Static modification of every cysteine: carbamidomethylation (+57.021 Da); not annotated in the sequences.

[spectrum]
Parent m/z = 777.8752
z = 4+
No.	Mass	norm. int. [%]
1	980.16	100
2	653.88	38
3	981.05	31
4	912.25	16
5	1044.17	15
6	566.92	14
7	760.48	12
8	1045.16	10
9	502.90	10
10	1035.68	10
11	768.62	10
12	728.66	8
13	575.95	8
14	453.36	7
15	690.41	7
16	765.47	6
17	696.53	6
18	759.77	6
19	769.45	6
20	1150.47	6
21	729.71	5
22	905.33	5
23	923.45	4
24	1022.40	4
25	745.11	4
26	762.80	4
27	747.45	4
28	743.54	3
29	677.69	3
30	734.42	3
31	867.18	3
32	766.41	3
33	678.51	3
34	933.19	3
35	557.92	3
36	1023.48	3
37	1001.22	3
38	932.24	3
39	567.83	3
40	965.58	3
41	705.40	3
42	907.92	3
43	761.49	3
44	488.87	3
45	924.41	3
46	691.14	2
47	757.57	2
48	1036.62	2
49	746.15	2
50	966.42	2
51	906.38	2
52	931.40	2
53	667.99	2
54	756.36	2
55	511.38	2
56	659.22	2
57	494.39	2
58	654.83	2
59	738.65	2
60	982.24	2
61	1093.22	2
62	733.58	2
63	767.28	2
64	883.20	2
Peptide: LHEEQGAGTVQPEDVPVEAQCTKEEISK
Estimated probability: 0.90
Runners-up: none
Calculated mass: 3107.4717 Da
Organism: Magallana gigas
Order not fixed by the main ion series: L1-A7, G8-T9, P12-K28
Peaks accounted for: 980.16 (y(17)^2) | 653.88 (y(17)^3) | 1044.17 (y(18)^2) | 765.47 (b(7)) | 923.45 (b(9)) | 1022.40 (b(10)) | 1150.47 (b(11)) | 502.90 (b(10)-H2O^2) | 566.92 (b(11)-H2O^2) | 766.41 (b(7) iso1) | 924.41 (b(9) iso1) | 1023.48 (b(10) iso1)

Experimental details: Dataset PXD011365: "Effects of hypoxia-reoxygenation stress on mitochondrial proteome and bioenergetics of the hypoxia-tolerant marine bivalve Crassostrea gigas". The biological material was derived from Magallana gigas. Sample details: material: gill mitochondria; extract: phosphoprotein-enriched mitochondrial proteins. Proteins were subjected to digestion with trypsin. Fragment masses are of low resolution, good to about 0.5 m/z.